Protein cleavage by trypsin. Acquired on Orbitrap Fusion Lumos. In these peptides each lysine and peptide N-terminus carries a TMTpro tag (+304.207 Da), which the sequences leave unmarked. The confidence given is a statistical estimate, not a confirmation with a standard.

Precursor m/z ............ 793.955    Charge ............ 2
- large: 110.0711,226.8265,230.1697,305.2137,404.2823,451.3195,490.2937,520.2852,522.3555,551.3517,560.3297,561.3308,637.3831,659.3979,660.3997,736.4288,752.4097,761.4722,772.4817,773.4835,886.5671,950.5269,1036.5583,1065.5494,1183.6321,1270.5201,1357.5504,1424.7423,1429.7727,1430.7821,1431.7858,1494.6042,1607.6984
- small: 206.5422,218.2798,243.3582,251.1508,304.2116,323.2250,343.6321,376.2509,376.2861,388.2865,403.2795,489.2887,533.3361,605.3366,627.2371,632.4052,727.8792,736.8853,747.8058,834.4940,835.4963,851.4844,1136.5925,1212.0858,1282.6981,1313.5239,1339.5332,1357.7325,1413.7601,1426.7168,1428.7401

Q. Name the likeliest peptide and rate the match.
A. VFGQVDDAK
Assignment confidence: 0.99

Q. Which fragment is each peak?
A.
451.32,y1
522.36,y2
637.38,y3
752.41,y4
851.48,y5
1036.56,y7
1183.63,y8
404.28,b1
551.35,b2
736.43,b4
835.50,b5
950.53,b6
1065.55,b7
1136.59,b8
533.34,b2-H2O
376.29,a1
305.21,intact tag

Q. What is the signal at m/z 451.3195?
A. The ion y1 gives the peak at m/z 451.3195; it corresponds to the last residue (K), charge 1+.

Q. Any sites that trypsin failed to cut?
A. Zero.

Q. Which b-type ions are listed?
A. b1, b2, b4, b5, b6, b7 and b8.

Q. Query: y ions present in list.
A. y1, y2, y3, y4, y5, y7 and y8.